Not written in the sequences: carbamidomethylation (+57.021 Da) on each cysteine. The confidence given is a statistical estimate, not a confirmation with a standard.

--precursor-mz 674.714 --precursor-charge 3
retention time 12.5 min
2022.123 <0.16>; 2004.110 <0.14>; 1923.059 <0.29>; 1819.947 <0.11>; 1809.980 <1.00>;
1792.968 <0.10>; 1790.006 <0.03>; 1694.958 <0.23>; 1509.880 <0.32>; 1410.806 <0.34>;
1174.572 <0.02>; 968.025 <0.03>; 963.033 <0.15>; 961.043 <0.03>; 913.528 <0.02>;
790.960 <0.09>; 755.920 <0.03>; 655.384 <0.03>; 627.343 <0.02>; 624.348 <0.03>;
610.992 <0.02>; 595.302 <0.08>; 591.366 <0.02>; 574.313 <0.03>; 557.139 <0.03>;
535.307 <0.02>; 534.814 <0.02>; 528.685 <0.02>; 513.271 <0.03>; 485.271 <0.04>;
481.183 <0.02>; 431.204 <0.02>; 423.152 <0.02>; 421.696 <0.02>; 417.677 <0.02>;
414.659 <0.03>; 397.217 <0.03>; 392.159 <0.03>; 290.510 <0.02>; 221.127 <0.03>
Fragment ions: 574.313 y5; 534.814 y9++; 655.384 y11++; 1410.806 y12; 1509.880 y13; 790.960 y14++; 1694.958 y15; 1809.980 y16; 1923.059 y17; 513.271 b5; 1792.968 y16-NH3; 595.302 b6-NH3; 485.271 a5; 2022.123 prec
Candidate: VLDNAVTQIRPLQQ(deam)QGIK (prob. 45%) / VLDNAVTQIRPLQQQ(deam)GIK (prob. 40%) / VLDNAVTQIRPLQ(deam)QQGIK (prob. 5%)
Observed mass: 2021.120 Da

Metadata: Digested with trypsin. Instrument used: timsTOF Pro. Fragmentation used: CID.